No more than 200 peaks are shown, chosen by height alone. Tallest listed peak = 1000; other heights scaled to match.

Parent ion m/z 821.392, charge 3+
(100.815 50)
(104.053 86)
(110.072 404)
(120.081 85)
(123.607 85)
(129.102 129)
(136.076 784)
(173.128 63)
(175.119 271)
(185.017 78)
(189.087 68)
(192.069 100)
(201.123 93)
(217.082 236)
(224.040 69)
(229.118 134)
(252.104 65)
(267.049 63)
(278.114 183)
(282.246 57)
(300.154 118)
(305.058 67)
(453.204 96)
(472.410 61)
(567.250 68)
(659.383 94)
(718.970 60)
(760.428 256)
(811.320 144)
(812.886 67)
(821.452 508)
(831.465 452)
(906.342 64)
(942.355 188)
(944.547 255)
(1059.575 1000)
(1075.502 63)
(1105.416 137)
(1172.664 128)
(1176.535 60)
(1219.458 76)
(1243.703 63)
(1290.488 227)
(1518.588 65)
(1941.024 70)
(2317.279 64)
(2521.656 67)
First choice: SEVHNEDMYNAIDLATNKLER
Assignment confidence: 99%
Next best: n/a
Elemental formula: C103H164N30O38S; Monoisotopic mass: 2461.1544 Da; Share of listed intensity explained: 74%; Protein: Ribosome hibernation promotion factor (yvyD, P28368); Protein's organism: Bacillus subtilis
Ion assignments: [(175.119, "y1"), (659.383, "y5"), (760.428, "y6"), (831.465, "y7"), (944.547, "y8"), (1059.575, "y9"), (1172.664, "y10"), (1243.703, "y11"), (217.082, "b2"), (453.204, "b4"), (567.250, "b5"), (811.320, "b7"), (942.355, "b8"), (1105.416, "b9"), (1219.458, "b10"), (1290.488, "b11"), (1518.588, "b13"), (189.087, "a2"), (201.123, "EV-CO internal"), (229.118, "EV internal"), (278.114, "YN internal"), (300.154, "AID internal"), (104.053, "Imm-M"), (110.072, "Imm-H"), (136.076, "Imm-Y")]

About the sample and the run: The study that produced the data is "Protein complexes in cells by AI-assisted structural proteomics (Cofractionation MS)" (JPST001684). Organism: Bacillus subtilis subsp. subtilis str. 168. Experimental condition: strain: 168. Proteins were cut into peptides with trypsin. MS/MS acquired on Q Exactive.